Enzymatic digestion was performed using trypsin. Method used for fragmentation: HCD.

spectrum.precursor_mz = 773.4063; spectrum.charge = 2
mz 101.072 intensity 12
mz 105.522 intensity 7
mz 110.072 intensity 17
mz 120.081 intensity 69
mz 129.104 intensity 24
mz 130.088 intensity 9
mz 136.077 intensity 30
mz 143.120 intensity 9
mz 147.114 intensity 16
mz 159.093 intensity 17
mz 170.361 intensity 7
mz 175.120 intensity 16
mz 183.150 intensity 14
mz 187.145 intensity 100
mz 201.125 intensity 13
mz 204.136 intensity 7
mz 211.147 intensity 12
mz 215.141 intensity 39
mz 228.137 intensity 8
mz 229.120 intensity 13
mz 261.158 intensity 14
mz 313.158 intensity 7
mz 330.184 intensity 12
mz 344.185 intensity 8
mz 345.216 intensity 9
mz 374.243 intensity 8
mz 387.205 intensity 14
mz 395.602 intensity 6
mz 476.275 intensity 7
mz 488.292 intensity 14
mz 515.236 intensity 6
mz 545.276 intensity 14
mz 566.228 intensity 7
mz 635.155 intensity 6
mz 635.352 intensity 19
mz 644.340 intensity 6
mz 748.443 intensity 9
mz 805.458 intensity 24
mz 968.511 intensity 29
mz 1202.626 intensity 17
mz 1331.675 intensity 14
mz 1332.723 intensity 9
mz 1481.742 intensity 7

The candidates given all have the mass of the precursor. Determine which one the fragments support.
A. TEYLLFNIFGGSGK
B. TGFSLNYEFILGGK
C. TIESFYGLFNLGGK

Pick C, TIESFYGLFNLGGK. The b and y ions that match come to 2 for A, 4 for B and 12 for C.

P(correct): 0.99
Peaks accounted for:
187.145 → a2
120.081 → F immonium
215.141 → b2
136.077 → Y immonium
805.458 → y8
129.104 → y1-H2O
635.352 → y6
1202.626 → y11
147.114 → y1
1331.675 → y12
488.292 → y5
261.158 → y3
130.088 → y1-NH3
748.443 → y7
228.137 → int. NL
374.243 → y4
344.185 → b3
204.136 → y2